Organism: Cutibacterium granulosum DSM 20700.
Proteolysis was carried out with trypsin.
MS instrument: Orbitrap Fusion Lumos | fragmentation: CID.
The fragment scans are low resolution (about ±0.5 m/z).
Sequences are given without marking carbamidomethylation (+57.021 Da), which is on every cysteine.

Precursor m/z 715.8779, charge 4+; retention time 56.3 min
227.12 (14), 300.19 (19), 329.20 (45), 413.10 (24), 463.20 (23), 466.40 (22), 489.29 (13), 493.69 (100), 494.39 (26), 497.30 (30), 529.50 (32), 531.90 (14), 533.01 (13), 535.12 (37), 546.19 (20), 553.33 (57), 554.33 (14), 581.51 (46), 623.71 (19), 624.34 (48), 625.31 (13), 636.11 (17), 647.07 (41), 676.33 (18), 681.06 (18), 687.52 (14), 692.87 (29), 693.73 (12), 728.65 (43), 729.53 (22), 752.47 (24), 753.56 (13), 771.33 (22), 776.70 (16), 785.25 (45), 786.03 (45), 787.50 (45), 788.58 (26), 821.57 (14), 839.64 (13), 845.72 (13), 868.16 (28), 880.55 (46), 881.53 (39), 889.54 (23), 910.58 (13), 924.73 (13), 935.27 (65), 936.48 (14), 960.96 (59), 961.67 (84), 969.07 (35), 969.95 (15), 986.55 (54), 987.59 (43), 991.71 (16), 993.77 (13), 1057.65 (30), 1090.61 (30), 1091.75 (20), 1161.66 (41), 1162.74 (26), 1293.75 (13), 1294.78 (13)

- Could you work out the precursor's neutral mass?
  That works out to 2859.482 Da: (m/z − 1.00728) × 4.

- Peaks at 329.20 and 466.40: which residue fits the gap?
  The gap comes to 137.20. The residue that fits is histidine (H), residue mass 137.06.

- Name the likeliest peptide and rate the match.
  RLIGSFLHGSMANALPMALGAQASHPGR [very high, 98%]

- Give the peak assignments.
  329.20 y3
466.40 y4
497.30 y10^2
535.12 b10^2
553.33 y5
554.33 y5+i
624.34 y6
625.31 y6+i
636.11 b12^2
692.87 b13^2
728.65 b14^2
752.47 y7
753.56 y7+i
785.25 b15^2
787.50 b7
788.58 b7+i
880.55 y9
969.07 y20^2

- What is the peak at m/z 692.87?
  m/z 692.87 is assigned as b13^2, that is, the first 13 residues (RLIGSFLHGSMAN), charge 2+.

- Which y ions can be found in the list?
  y3, y4, y5, y6, y7, y9, y10 and y20.

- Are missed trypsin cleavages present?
  Cleavage was missed after R1, for a total of 1.

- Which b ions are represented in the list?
  b7, b10, b12, b13, b14 and b15.